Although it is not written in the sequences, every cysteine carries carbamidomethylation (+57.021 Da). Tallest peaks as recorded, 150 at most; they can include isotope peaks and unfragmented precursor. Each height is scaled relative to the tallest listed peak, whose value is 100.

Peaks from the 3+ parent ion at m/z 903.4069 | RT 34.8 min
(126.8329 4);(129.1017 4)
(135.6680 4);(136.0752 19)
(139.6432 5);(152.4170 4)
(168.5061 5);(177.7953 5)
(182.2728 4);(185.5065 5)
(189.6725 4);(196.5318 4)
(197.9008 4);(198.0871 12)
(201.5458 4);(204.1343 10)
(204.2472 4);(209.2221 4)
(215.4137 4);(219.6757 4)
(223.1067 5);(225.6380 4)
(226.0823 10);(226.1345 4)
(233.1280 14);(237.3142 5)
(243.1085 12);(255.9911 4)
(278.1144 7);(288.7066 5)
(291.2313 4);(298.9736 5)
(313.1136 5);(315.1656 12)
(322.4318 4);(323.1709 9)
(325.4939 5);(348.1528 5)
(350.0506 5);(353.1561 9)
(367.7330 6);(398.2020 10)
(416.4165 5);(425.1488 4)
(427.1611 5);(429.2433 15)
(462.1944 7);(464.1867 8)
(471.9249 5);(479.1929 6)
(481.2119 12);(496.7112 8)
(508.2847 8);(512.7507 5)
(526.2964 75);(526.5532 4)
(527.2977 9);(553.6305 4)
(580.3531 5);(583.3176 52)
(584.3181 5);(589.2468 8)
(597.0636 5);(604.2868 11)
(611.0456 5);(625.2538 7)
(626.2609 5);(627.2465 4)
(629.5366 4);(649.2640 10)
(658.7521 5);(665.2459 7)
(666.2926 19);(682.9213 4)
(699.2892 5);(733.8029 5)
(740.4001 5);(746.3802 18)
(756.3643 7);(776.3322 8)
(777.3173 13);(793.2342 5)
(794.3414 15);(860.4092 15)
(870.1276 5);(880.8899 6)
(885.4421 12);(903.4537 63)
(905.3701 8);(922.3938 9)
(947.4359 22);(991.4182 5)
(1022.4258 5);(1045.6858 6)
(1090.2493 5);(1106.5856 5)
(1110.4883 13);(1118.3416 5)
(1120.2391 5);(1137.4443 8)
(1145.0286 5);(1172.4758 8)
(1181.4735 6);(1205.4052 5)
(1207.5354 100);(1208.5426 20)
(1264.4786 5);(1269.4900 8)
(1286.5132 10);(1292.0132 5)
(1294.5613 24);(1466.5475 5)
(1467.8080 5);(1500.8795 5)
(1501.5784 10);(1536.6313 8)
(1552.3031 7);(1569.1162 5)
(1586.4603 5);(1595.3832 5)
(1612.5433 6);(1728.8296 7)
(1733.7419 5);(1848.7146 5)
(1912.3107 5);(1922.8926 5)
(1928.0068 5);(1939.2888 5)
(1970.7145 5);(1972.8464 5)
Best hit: QSHQGQQQSYNQSPYSNYGPPQGK (90%)
Modifications: none; Elemental formula: C115H166N36O41; Mass error: -0.8 ppm; Matched intensity: 34%; Backbone bonds with an ion: 11 of 23; Species: Homo sapiens; Measured neutral mass: 2707.199 Da
Marked peaks: y1-18 = 129.1017 | imm. Y = 136.0752 | b2-18 = 198.0871 | y2 = 204.1343 | y3-17 = 315.1656 | PPQ internal = 323.1709 | SPY internal = 348.1528 | b3 = 353.1561 | y4 = 429.2433 | PYSN internal = 462.1944 | b4-17 = 464.1867 | b4 = 481.2119 | b9-17^2+ = 496.7112 | y5 = 526.2964 | y5 13C = 527.2977 | y6 = 583.3176 | y6 13C = 584.3181 | y11^2+ = 604.2868 | b6-17 = 649.2640 | b6 = 666.2926 | b12-17^2+ = 699.2892 | y7 = 746.3802 | b7-18 = 776.3322 | b7-17 = 777.3173 | b7 = 794.3414 | y8 = 860.4092 | b8-17 = 905.3701 | b9-18 = 991.4182

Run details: Origin (species): Homo sapiens. These are HCD spectra.